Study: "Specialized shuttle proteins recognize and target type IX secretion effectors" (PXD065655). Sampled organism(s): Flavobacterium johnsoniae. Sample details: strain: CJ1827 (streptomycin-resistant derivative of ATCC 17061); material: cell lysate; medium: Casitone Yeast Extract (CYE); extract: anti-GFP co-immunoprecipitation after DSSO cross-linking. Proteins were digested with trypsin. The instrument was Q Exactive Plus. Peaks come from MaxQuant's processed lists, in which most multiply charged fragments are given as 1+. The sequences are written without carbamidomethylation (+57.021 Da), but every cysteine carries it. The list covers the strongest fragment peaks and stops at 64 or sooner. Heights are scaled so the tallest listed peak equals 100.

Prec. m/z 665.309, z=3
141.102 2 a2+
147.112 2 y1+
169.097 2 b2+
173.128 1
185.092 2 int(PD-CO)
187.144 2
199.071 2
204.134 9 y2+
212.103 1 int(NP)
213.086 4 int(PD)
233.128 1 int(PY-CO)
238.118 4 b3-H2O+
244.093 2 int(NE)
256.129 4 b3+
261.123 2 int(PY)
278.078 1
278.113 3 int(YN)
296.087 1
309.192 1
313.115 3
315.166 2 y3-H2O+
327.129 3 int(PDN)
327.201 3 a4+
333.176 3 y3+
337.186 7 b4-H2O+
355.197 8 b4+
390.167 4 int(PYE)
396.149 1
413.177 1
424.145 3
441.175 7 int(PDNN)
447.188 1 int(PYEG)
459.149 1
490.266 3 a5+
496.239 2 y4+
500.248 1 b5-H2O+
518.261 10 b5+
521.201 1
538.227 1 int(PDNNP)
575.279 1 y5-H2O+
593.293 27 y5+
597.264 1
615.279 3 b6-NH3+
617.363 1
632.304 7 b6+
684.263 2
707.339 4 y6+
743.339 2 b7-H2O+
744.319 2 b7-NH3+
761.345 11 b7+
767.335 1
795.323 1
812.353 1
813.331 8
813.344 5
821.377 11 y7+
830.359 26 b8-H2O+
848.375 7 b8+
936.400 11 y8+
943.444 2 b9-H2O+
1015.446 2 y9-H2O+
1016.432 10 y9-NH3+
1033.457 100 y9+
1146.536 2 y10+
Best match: PASVYNESLPDNNPYEGK
Certainty: firm, 99%
Alternative assignments: none
Elemental formula: C87H128N22O32; Monoisotopic mass: 1992.9065 Da; Intensity explained: 88%; Backbone bonds with an ion: 16 of 17; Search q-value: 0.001; Measured neutral mass: 1992.905 Da